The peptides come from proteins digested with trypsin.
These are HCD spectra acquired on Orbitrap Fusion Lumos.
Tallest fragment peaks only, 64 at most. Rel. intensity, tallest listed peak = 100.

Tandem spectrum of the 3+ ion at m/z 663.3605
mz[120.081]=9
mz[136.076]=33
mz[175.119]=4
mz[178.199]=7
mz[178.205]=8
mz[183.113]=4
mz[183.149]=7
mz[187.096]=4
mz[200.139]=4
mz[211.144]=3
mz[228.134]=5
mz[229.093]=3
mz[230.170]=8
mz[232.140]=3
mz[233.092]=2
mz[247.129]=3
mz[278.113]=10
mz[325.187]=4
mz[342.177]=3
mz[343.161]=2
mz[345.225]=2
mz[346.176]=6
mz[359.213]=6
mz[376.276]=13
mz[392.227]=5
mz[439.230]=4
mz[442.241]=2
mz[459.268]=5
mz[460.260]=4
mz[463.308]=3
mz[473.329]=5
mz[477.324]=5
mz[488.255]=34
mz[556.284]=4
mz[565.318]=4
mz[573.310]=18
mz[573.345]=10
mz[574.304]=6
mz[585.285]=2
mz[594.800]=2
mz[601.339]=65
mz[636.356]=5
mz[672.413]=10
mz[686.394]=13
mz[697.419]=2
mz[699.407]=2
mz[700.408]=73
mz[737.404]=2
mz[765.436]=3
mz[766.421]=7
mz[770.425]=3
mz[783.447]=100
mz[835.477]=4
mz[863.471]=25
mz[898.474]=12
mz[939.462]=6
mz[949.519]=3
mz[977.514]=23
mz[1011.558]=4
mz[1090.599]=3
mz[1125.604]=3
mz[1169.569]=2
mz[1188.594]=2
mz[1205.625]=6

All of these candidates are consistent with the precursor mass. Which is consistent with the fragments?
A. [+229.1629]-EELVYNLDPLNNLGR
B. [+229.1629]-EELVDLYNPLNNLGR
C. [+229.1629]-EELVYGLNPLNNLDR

A fits best. Matches among the b and y ions: 19 for A, 13 for B and 7 for C.

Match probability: 99%
Matched peaks: 175.119: y1, 232.140: y2, 345.225: y3, 459.268: y4, 573.310: y5, 686.394: y6, 783.447: y7, 392.227: y7^2, 898.474: y8, 1011.558: y9, 1125.604: y10, 359.213: b1, 488.255: b2, 601.339: b3, 700.408: b4, 863.471: b5, 977.514: b6, 1090.599: b7, 1205.625: b8, 442.241: y4-17, 556.284: y5-17, 766.421: y7-17, 1188.594: b8-17, 460.260: a2, 573.345: a3, 672.413: a4, 835.477: a5, 949.519: a6, 183.149: int(PL-28), 200.139: int(NL-28), 211.144: int(PL), 228.134: int(NL), 229.093: int(NN), 278.113: int(YN), 325.187: int(PLN), 342.177: int(LNN), 343.161: int(NLD), 439.230: int(PLNN), 136.076: imm. Y, 230.170: intact tag